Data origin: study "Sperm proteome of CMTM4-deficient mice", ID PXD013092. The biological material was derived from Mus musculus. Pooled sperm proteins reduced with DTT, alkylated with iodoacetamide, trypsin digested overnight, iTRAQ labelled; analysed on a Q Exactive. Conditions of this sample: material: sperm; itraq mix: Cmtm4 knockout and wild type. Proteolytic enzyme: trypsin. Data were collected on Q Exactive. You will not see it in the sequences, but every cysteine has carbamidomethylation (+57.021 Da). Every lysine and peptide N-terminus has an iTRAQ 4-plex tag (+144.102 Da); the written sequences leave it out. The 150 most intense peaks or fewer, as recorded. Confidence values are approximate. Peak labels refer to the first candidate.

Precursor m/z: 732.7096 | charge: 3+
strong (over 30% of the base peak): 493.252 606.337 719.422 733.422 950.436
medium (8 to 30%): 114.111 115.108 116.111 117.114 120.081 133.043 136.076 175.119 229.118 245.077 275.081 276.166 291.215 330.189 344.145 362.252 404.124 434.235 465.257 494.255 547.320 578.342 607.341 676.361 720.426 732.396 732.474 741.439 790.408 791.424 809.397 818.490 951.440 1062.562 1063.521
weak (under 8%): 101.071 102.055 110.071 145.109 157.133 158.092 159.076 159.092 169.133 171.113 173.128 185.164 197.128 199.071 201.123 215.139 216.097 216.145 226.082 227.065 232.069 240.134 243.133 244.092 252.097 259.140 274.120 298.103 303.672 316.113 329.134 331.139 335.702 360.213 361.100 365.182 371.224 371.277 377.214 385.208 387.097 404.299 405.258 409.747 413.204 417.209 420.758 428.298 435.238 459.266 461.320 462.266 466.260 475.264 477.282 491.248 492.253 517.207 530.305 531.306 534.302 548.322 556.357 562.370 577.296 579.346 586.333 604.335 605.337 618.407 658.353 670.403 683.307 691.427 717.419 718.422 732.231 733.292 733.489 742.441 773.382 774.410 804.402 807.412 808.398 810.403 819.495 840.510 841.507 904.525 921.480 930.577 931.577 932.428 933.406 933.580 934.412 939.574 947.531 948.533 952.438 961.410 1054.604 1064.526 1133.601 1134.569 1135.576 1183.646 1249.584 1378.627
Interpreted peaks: imm E (102.055), tag reporter (114.111), tag reporter (115.108), tag reporter (116.111), tag reporter (117.114), imm C(cam) (133.043), imm Y (136.076), whole tag (145.109), y1-NH3 (158.092), GT internal (159.076), LG internal (171.113), y1 (175.119), VE-CO internal (201.123), EL-CO internal (215.139), NE-CO internal (216.097), b1 (216.145), NE-H2O internal (226.082), ED-H2O internal (227.065), VE internal (229.118), EL internal (243.133), NE internal (244.092), ED internal (245.077), y2-NH3 (259.140), IC internal (274.120), CN internal (275.081), y2 (276.166), EDA-H2O internal (298.103), EDA internal (316.113), b2 (330.189), VED internal (344.145), y3 (377.214), CNE internal (404.124), y4-NH3 (417.209), y4 (434.235), y4 iso1 (435.238), a3 (465.257), a3 iso1 (466.260), b3 (493.252), b3 iso1 (494.255), ICNE internal (517.207), y5 (547.320), y5 iso1 (548.322), a4 (578.342), a4 iso1 (579.346), b4 (606.337), b4 iso1 (607.341), y6-H2O (658.353), y6 (676.361), a5 (691.427), b5 (719.422), b5 iso1 (720.426), y7-NH3 (773.382), y7 (790.408), b6 (818.490), b6 iso1 (819.495), y8-H2O (932.428), y8-NH3 (933.406), y8-NH3 iso1 (934.412), b7 (947.531), b7 iso1 (948.533), y8 (950.436), y8 iso1 (951.440), y8 iso2 (952.438), b8 (1062.562), y9 (1063.521), y9 iso1 (1064.526), b9 (1133.601), y11 (1249.584), y12 (1378.627)
Match: ANYLIVEDAICNELGTTR (very strong, 99%)
Modified residues: only the fixed ones
Chemical formula: C91[13C]3H154N25[15N]O32S
Bonds covered: 17 of 17
From protein: Probable C-mannosyltransferase DPY19L4 (Dpy19l4, A2AJQ3)
Protein positions: 637-654
Species: Mus musculus
Measured neutral mass: 2195.107 Da
Order not fixed by the main ion series: none